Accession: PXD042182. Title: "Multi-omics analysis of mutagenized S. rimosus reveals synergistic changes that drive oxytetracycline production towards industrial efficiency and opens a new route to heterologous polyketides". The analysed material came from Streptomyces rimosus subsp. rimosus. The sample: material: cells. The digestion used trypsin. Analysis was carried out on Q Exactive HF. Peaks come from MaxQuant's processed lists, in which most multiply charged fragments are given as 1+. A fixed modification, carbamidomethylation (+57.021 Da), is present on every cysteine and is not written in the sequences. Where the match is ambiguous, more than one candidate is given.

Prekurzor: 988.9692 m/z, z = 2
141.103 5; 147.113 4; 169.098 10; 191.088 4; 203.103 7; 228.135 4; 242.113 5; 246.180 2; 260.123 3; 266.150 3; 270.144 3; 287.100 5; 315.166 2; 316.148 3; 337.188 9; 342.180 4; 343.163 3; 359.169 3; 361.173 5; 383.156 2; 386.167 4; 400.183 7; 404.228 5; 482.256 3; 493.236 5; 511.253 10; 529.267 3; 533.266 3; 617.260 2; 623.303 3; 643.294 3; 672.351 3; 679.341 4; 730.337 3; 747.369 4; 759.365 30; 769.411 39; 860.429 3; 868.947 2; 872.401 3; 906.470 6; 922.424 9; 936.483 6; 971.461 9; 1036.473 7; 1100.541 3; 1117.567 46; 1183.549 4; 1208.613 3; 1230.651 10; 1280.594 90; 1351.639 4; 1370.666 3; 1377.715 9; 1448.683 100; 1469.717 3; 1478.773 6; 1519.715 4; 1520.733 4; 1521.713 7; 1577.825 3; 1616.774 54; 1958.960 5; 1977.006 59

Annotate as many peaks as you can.
404.228 y4
533.266 y5
759.365 y7
922.424 y8
1036.473 y9
1183.549 y10
1280.594 y11
1351.639 y12
1448.683 y13
1519.715 y14
1616.774 y15
203.103 b2
260.123 b3
361.173 b4
529.267 b6
242.113 b3-H2O
343.163 b4-H2O
511.253 b6-H2O
679.341 b8-H2O
141.103 internal PA-CO
169.098 internal PA
266.150 internal PAP
270.144 internal TPA
337.188 internal PAPA
359.169 internal PFN

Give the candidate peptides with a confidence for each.
TTGTPAPAPFNYPEEGATR
Posterior probability: 99%